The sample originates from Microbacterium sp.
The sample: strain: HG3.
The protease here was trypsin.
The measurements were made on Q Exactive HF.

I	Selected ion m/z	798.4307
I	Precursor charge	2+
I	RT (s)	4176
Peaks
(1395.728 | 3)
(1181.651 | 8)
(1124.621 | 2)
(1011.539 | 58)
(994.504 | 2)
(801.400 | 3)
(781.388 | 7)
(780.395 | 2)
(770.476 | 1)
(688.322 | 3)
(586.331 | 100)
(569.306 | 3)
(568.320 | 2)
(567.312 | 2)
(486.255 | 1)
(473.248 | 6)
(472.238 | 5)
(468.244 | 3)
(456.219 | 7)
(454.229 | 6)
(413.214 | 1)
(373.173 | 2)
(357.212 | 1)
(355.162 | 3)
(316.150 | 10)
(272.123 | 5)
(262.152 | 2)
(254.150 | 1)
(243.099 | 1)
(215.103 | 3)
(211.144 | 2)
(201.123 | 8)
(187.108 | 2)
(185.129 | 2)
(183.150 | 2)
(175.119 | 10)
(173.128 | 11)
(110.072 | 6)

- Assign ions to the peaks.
  110.072 (Imm-H); 173.128 (a2); 175.119 (y1); 183.150 (int. IP-CO); 187.108 (int. VD-CO); 201.123 (b2); 211.144 (int. IP); 215.103 (int. VD); 272.123 (int. DVG); 316.150 (b3); 454.229 (b5-H2O); 472.238 (b5); 567.312 (b6-H2O); 688.322 (y6); 801.400 (y7); 994.504 (y9-NH3); 1011.539 (y9); 1124.621 (y10); 1181.651 (y11); 1395.728 (y13)

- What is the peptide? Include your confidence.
  TVDVGIPILSMHSAR
Match confidence: 0.99

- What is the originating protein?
  M18 family aminopeptidase (PWF71_14280, A0AAJ5VA27, Microbacterium maritypicum), residues 392 to 406 (other genes whose proteins hold it: 3).

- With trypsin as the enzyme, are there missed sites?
  It has none.

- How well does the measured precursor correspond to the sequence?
  The computed m/z is 798.4323; the error is therefore -2.0 ppm.